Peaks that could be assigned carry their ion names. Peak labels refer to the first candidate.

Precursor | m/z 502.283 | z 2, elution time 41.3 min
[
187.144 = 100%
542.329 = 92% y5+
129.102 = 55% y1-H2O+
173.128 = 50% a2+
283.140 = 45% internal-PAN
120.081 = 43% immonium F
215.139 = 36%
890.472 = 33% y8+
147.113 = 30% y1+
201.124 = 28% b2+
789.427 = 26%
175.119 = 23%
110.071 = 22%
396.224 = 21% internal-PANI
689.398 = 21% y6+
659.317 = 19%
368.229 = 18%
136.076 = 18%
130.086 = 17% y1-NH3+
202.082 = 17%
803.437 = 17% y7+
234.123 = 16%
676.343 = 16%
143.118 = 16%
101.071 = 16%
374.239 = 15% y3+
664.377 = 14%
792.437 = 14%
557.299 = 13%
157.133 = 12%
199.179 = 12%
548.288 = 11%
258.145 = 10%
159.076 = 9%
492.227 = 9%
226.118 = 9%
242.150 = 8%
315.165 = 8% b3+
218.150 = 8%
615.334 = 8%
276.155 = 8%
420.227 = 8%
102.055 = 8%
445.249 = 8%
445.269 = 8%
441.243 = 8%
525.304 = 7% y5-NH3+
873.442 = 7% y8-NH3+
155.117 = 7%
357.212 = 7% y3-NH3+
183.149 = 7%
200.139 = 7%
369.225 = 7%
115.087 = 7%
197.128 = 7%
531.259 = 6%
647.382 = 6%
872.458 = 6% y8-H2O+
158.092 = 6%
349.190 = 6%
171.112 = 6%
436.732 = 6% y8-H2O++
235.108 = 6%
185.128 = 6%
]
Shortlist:
* ISNFPANIK: 99%
PTMs: none; Monoisotopic mass: 1002.5498 Da; Cleavages seen: 6 of 8; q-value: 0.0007; From protein: Nuclear RNA export factor 2 (nxf2, Q9VV73); Residues: 263-271; Protein's organism: Drosophila melanogaster; Observed mass: 1002.551 Da

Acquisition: The analysed material came from Drosophila melanogaster. Enzyme: trypsin. Precursors were fragmented using HCD; instrument: Q Exactive.